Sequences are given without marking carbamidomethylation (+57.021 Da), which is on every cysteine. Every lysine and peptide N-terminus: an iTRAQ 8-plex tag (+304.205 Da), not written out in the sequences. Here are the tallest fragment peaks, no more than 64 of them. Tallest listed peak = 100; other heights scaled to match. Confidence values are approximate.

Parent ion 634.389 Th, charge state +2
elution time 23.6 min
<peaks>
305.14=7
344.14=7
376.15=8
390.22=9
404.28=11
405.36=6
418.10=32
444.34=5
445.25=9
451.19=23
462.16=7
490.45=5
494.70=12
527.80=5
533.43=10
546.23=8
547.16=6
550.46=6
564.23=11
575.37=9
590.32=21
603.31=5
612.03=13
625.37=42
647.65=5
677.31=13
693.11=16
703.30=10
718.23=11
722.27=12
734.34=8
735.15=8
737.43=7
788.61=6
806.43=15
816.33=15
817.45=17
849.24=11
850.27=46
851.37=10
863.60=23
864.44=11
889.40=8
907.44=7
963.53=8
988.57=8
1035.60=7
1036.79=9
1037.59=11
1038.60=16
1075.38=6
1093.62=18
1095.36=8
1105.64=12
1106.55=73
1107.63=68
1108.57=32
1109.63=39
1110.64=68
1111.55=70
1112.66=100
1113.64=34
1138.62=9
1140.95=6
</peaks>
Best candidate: LQFITVSR (0.99)
Monoisotopic mass: 1266.7603 Da
Share of listed intensity explained: 23%
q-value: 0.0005
From protein: Pro-apoptotic serine protease NMA111 (NMA111, P53920)
Protein positions: 793-800
Neutral mass: 1266.763 Da
Peak annotations: {"y3-NH3": 344.14, "a1": 390.22, "b1": 418.10, "y4": 462.16, "b2": 546.23, "y5": 575.37, "precursor-H2O++": 625.37, "b3": 693.11, "y6": 722.27, "b4": 806.43, "y7": 850.27, "y7 M+1": 851.37, "b5-H2O": 889.40, "b5": 907.44, "b6-H2O": 988.57, "b7-H2O": 1075.38, "b7": 1093.62}

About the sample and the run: This one is from Saccharomyces cerevisiae. Yeast digests labelled with TMTpro following the SL-TMT protocol; analysed on Orbitrap Fusion/Fusion Lumos by real-time search SPS-MS3 or high-resolution MS2. The proteins had been digested by trypsin. MS2 fragmentation method: CID. Low-resolution MS/MS; allow 0.5 m/z on fragment masses.